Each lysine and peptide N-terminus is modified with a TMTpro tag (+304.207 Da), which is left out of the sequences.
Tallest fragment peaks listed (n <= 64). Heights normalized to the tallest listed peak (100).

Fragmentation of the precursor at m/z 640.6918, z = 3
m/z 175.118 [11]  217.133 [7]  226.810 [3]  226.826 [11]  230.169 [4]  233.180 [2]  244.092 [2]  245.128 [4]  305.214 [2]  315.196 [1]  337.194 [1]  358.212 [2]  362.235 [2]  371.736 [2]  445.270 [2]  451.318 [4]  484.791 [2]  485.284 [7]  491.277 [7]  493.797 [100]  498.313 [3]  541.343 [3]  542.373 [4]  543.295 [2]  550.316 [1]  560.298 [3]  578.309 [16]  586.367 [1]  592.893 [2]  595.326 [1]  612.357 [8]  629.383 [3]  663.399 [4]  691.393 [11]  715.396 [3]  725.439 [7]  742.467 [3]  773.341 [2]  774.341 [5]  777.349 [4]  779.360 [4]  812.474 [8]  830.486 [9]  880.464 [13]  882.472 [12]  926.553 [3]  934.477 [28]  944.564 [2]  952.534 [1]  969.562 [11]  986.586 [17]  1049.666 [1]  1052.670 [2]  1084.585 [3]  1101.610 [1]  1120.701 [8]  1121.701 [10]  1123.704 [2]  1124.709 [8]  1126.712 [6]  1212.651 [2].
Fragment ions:
y1: 175.118
y5: 629.383
y5++: 315.196
y6: 742.467
y6++: 371.736
y7++: 445.270
y8: 986.586
y8++: 493.797
y9: 1101.610
y12++: 715.396
b1: 362.235
b2: 491.277
b3: 578.309
b4: 691.393
b6: 934.477
y4-NH3: 498.313
y5-NH3: 612.357
y6-NH3: 725.439
y8-NH3: 969.562
y8-NH3++: 485.284
y9-NH3: 1084.585
y10-NH3: 1212.651
b3-H2O: 560.298
a3: 550.316
a4: 663.399
internal-PF-CO: 217.133
internal-QD: 244.092
internal-PF: 245.128
internal-PFL: 358.212
internal-PFLNA: 543.295
tag ion: 305.214
Leading candidate: GQ(+0.98)SLQDPFLNALRR
How sure: 0.99
Modifications: deamidation on Q2; Formula: C78[13C]7H139N23[15N]2O25; Precursor mass error: -0.7 ppm; Explained intensity: 66%; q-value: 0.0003; Precursor neutral mass: 1919.054 Da; Order not fixed by the main ion series: N10-R13

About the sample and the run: The digest was prepared with trypsin. Instrument for these spectra: Orbitrap Fusion Lumos.